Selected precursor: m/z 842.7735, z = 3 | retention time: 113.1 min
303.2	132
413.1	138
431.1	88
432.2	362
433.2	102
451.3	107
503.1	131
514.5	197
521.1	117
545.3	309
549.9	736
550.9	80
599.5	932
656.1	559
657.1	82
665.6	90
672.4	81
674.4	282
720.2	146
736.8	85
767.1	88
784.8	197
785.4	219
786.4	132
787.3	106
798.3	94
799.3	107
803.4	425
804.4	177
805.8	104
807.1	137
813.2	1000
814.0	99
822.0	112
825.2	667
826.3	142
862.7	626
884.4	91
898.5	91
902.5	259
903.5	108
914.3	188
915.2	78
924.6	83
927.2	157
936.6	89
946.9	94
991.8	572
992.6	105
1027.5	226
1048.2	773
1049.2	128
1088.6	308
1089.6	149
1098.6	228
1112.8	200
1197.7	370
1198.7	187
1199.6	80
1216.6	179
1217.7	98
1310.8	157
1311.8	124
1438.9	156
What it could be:
1. (+304.21)-TYETDLAVLQWVEELEQR (prob. 99%)
Monoisotopic mass: 2525.2974 Da | Mass error: +0.5 ppm | Share of listed intensity explained: 75% | Bonds covered: 13 of 17 | From protein: Bromodomain adjacent to zinc finger domain protein 2A (BAZ2A, Q9UIF9) | Location: 1510-1527 | Precursor neutral mass: 2525.299 Da | Residues whose order the peaks leave open: T1-T4, Q17-R18
What each peak is: y2 = 303.2, y3 = 432.2, y3 isotope = 433.2, b6²⁺ = 514.5, y4 = 545.3, b7²⁺ = 549.9, b8²⁺ = 599.5, b9²⁺ = 656.1, y10²⁺ = 665.6, y5 = 674.4, b10²⁺ = 720.2, y6-H2O = 785.4, b4 = 799.3, y6 = 803.4, y6 isotope = 804.4, y13²⁺ = 807.1, b11²⁺ = 813.2, b12²⁺ = 862.7, y7 = 902.5, y7 isotope = 903.5, b13²⁺ = 927.2, b14²⁺ = 991.8, b6 = 1027.5, b15²⁺ = 1048.2, y8 = 1088.6, y8 isotope = 1089.6, b7 = 1098.6, b16²⁺ = 1112.8, b8 = 1197.7, b8 isotope = 1198.7, y9 = 1216.6, y9 isotope = 1217.7, b9 = 1310.8, b9 isotope = 1311.8, b10 = 1438.9

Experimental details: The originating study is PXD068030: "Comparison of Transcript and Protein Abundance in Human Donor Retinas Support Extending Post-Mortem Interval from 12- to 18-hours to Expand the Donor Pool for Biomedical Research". Taxonomy: Homo sapiens. Recorded for this sample: material: retina (macular punch inferior to fovea); mixed in multiplex: post-mortem interval 12 h and 18 h, 7 donors; fraction: high pH fraction 23% acetonitrile. Enzyme used for proteolysis: trypsin. Instrument: Orbitrap Eclipse, CID. Fragment masses are of low resolution, good to about 0.5 m/z.